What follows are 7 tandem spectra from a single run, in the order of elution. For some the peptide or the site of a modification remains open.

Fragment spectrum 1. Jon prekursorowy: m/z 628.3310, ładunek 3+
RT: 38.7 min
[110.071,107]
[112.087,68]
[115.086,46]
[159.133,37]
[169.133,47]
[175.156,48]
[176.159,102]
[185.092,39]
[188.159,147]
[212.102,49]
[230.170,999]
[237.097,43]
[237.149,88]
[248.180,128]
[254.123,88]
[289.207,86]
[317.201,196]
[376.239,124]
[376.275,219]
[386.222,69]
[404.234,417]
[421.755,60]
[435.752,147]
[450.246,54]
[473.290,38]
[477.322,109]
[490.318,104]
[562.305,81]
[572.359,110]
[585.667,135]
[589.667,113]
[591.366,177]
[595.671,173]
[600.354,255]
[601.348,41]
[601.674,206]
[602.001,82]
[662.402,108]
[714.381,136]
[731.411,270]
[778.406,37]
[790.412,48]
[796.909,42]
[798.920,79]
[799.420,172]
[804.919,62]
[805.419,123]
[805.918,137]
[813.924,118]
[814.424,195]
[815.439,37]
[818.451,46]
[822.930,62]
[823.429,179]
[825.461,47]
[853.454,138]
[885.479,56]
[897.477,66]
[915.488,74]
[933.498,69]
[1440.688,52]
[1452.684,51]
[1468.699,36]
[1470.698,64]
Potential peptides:
- [TMT6plex]-SSPVNRPSS[Phospho]ATNK[TMT6plex] (85%)
- [TMT6plex]-SSPVNRPS[Phospho]SATNK[TMT6plex] (15%)
Molecular formula: C70[13C]8H134N21[15N]2O28P | Bonds covered: 8 of 12 | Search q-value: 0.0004 | Measured neutral mass: 1881.971 Da
Annotation (best match): {"R-NH3 immonium": 112.087, "intact tag": 230.170, "y2-NH3²⁺": 237.149, "a1": 289.207, "b1": 317.201, "a2": 376.239, "y1": 376.275, "b2-H2O": 386.222, "b2": 404.234, "b6²⁺": 435.752, "a3": 473.290, "y2": 490.318, "b9-H3PO4²⁺": 562.305, "a4": 572.359, "y3": 591.366, "precursor-H3PO4³⁺": 595.671, "b4": 600.354, "y4": 662.402, "y6-H3PO4": 818.451}

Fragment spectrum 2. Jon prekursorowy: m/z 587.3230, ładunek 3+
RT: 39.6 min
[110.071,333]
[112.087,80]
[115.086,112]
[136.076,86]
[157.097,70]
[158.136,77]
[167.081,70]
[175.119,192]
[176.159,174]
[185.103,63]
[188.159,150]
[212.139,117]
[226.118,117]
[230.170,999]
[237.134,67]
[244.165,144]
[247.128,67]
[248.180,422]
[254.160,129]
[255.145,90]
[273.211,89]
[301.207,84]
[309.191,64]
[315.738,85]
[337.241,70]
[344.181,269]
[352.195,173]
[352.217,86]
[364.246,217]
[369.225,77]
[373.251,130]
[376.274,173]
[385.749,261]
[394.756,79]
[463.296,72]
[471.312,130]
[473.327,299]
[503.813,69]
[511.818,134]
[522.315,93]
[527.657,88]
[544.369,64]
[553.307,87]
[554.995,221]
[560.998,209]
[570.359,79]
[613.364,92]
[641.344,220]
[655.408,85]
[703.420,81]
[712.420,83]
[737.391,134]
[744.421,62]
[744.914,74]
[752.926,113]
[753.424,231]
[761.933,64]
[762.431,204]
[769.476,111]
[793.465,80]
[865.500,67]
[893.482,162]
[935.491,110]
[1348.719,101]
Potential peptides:
- [TMT6plex]-AK[TMT6plex]S[Phospho]PTPSPSPPR (90%)
- [TMT6plex]-AK[TMT6plex]SPT[Phospho]PSPSPPR (5%)
Molecular formula: C69[13C]8H129N18[15N]2O24P | Bonds covered: 6 of 11 | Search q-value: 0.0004 | Measured neutral mass: 1758.947 Da
Annotation (best match): {"R-NH3 immonium": 112.087, "y1": 175.119, "intact tag": 230.170, "y2-H2O": 254.160, "y2-NH3": 255.145, "a1": 273.211, "b1": 301.207, "y3-NH3": 352.195, "b3-H3PO4²⁺": 364.246, "y3": 369.225, "b5-H3PO4²⁺": 463.296, "b6-H3PO4²⁺": 511.818, "y5": 553.307, "y7": 737.391, "y9": 935.491}

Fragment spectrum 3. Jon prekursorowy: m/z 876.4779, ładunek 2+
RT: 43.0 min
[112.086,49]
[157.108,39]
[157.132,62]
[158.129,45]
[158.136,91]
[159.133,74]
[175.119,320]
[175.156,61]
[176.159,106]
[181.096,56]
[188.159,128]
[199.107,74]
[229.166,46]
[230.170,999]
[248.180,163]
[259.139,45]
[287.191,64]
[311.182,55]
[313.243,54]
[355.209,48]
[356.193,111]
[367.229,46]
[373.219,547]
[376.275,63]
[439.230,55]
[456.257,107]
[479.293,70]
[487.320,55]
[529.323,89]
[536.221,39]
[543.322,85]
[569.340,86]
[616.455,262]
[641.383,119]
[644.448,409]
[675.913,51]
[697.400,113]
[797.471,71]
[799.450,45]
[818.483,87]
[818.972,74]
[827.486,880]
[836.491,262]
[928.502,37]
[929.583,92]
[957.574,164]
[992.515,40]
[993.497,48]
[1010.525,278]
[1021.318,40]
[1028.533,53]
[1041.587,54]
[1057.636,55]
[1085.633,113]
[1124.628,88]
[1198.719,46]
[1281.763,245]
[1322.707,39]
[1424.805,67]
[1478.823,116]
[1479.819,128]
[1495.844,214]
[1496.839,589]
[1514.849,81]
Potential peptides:
- [TMT6plex]-GK[TMT6plex]PSEQLT[Phospho]PTR (99%)
Molecular formula: C67[13C]8H129N18[15N]2O25P | Bonds covered: 7 of 10 | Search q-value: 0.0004 | Measured neutral mass: 1750.941 Da
Annotation: {"R-NH3 immonium": 112.086, "y1-H2O": 157.108, "y1": 175.119, "internal PT-H2O": 181.096, "internal PT": 199.107, "intact tag": 230.170, "y2-NH3": 259.139, "b1": 287.191, "y3-H2O": 355.209, "y3-NH3": 356.193, "y3": 373.219, "y4-H3PO4": 456.257, "b5²⁺": 479.293, "y4-H2O": 536.221, "b6²⁺": 543.322, "y5-H3PO4": 569.340, "a2": 616.455, "b8-H3PO4²⁺": 641.383, "b2": 644.448, "y6-H3PO4": 697.400, "precursor-H3PO4²⁺": 827.486, "a5": 929.583, "b5": 957.574, "y9-H3PO4": 1010.525, "a6": 1057.636, "b6": 1085.633, "b7": 1198.719, "b8-H3PO4": 1281.763}

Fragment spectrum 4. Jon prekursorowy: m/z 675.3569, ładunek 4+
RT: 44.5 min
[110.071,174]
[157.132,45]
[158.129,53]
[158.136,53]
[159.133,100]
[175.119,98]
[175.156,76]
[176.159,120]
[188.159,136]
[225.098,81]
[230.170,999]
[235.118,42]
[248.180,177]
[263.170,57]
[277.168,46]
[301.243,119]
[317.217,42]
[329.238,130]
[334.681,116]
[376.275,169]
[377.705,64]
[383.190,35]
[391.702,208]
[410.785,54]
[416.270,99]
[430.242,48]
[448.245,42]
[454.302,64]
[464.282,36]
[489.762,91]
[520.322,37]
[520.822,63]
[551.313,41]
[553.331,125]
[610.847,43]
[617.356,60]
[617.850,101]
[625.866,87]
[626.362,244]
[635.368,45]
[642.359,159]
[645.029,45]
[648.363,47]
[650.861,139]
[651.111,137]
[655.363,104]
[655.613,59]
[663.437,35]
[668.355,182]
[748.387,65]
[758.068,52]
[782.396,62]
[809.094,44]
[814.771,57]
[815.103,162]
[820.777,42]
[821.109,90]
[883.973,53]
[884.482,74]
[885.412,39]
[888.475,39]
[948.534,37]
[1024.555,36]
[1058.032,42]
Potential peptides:
- [TMT6plex]-VSHDNLTVERDES[Phospho]SSK[TMT6plex]K[TMT6plex] (60%)
- [TMT6plex]-VSHDNLTVERDESS[Phospho]SK[TMT6plex]K[TMT6plex] (20%)
- [TMT6plex]-VSHDNLT[Phospho]VERDESSSK[TMT6plex]K[TMT6plex] (15%)
Measured neutral mass: 2697.398 Da
Annotation (best match): {"H immonium": 110.071, "intact tag": 230.170, "b3²⁺": 277.168, "a1": 301.243, "b1": 329.238, "b4²⁺": 334.681, "y1": 376.275, "b5-NH3²⁺": 383.190, "b5²⁺": 391.702, "y3²⁺": 410.785, "b2": 416.270, "b6²⁺": 448.245, "y4²⁺": 454.302, "b7-H2O²⁺": 489.762, "b3": 553.331, "y7-H3PO4²⁺": 610.847, "precursor-H3PO4⁴⁺": 650.861, "precursor-H3PO4⁴⁺ iso1": 651.111, "b4": 668.355, "b11²⁺": 748.387, "b5": 782.396, "y14-H3PO4²⁺": 1024.555}

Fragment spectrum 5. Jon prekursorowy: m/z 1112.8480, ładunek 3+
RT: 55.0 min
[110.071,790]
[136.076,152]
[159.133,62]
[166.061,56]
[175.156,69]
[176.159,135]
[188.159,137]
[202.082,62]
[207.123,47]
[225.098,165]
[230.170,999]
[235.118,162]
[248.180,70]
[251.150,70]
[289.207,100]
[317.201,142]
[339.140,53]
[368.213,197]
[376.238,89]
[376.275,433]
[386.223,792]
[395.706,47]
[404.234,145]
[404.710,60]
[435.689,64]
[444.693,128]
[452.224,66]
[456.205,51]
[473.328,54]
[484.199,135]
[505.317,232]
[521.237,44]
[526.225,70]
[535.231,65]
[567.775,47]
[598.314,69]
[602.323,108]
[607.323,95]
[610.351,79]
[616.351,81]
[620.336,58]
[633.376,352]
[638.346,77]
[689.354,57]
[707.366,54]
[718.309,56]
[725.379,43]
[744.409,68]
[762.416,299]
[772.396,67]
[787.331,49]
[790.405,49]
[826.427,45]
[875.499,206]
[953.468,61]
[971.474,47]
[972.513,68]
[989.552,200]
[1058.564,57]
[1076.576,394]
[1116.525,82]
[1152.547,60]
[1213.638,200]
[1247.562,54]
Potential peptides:
- [TMT6plex]-SS[Phospho]PHSTYYMGQSSSGGSIHSNLEQEK[TMT6plex] (40%)
- [TMT6plex]-SSPHST[Phospho]YYMGQSSSGGSIHSNLEQEK[TMT6plex] (15%)
- [TMT6plex]-SSPHSTYYMGQSS[Phospho]SGGSIHSNLEQEK[TMT6plex] (10%)
- [TMT6plex]-SSPHSTYYMGQS[Phospho]SSGGSIHSNLEQEK[TMT6plex] (10%)
Measured neutral mass: 3335.522 Da
Annotation (best match): {"H immonium": 110.071, "Y immonium": 136.076, "internal SN": 202.082, "internal PH-CO": 207.123, "internal HS": 225.098, "intact tag": 230.170, "internal PH": 235.118, "internal IH": 251.150, "a1": 289.207, "b1": 317.201, "internal HSN": 339.140, "y1": 376.275, "b2-H3PO4": 386.223, "b6-H3PO4²⁺": 404.710, "b6-H2O²⁺": 444.693, "internal IHSN": 452.224, "a2": 456.205, "b2": 484.199, "y2": 505.317, "b7-H2O²⁺": 526.225, "b7²⁺": 535.231, "b8-H3PO4²⁺": 567.775, "y8-H2O²⁺": 598.314, "y8²⁺": 607.323, "y3-NH3": 616.351, "b4-H3PO4": 620.336, "y3": 633.376, "b5-H3PO4": 707.366, "b4": 718.309, "y4-H2O": 744.409, "y4": 762.416, "b5-H2O": 787.331, "y5": 875.499, "b7-H3PO4": 971.474, "y6-NH3": 972.513, "y6": 989.552, "y7-H2O": 1058.564, "y7": 1076.576, "y8": 1213.638}

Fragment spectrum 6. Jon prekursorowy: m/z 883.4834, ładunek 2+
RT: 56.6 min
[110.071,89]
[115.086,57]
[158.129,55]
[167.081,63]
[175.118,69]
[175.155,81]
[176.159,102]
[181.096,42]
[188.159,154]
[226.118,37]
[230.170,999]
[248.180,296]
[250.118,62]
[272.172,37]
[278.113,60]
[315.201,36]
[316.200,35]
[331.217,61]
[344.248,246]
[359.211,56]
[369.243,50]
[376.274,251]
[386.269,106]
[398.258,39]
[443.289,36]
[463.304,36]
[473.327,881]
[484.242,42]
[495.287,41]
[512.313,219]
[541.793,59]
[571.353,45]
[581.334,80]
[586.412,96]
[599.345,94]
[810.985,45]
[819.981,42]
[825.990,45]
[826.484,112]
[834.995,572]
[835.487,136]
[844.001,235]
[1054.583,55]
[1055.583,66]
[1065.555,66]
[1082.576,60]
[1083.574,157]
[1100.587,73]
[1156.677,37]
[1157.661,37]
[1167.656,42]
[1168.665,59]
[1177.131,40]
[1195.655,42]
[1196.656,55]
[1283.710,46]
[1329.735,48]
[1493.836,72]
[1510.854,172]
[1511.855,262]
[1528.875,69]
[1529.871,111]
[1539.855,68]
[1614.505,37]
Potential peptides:
- [TMT6plex]-RGS[Phospho]SPGSLEIPK[TMT6plex] (90%)
- [TMT6plex]-RGSS[Phospho]PGSLEIPK[TMT6plex] (5%)
Molecular formula: C68[13C]8H131N18[15N]2O25P | Bonds covered: 6 of 11 | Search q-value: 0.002 | Measured neutral mass: 1764.952 Da
Annotation (best match): {"intact tag": 230.170, "y1": 376.274, "b1": 386.269, "b2": 443.289, "y2": 473.327, "b3-H3PO4": 512.313, "b9-H3PO4²⁺": 541.793, "y3": 586.412, "b4-H3PO4": 599.345, "b9-H3PO4": 1082.576, "y9": 1156.677, "b10-H3PO4": 1195.655, "b10-H3PO4 iso1": 1196.656}

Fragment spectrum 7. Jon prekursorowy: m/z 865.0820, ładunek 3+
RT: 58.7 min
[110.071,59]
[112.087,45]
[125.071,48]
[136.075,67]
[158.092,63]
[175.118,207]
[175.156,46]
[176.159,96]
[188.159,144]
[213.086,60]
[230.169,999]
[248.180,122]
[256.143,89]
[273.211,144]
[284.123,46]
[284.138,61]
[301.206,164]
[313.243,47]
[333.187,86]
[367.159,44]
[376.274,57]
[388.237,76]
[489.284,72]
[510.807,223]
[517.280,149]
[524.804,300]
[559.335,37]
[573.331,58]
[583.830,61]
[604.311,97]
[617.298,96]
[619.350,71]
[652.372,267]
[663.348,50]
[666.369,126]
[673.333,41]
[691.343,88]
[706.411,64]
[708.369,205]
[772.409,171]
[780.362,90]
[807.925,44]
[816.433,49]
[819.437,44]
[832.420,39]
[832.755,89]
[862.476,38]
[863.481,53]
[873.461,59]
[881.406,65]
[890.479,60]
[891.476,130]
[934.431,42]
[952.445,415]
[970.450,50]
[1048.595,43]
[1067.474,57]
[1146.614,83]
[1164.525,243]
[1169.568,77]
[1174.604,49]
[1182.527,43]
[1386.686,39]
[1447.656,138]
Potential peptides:
- [TMT6plex]-ASESSK[TMT6plex]PWPDATYGTGS[Phospho]ASR (55%)
- [TMT6plex]-ASESSK[TMT6plex]PWPDATYGT[Phospho]GSASR (40%)
Measured neutral mass: 2592.224 Da
Annotation (best match): {"R-NH3 immonium": 112.087, "Y immonium": 136.075, "y1-NH3": 158.092, "y1": 175.118, "internal PD": 213.086, "intact tag": 230.169, "internal PW-CO": 256.143, "a1": 273.211, "internal PDA": 284.123, "internal PW": 284.138, "b1": 301.206, "y3": 333.187, "b2": 388.237, "a3": 489.284, "b3": 517.280, "b6²⁺": 524.804, "b7²⁺": 573.331, "b4": 604.311, "y7-H3PO4": 617.298, "a5": 663.348, "b8²⁺": 666.369, "b5-H2O": 673.333, "b5": 691.343, "b10²⁺": 772.409, "y8-H3PO4": 780.362, "b11²⁺": 807.925, "precursor-H3PO4³⁺": 832.420, "precursor-H3PO4³⁺ iso1": 832.755, "y9-H3PO4": 881.406, "y10-H3PO4": 952.445, "b6": 1048.595, "y11-H3PO4": 1067.474, "y12-H3PO4": 1164.525, "y14-H3PO4": 1447.656}

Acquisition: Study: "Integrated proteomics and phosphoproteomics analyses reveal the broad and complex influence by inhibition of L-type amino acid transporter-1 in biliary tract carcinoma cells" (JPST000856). Sample species: Homo sapiens. Proteins were subjected to digestion with trypsin. Mass spectrometer used: Q Exactive.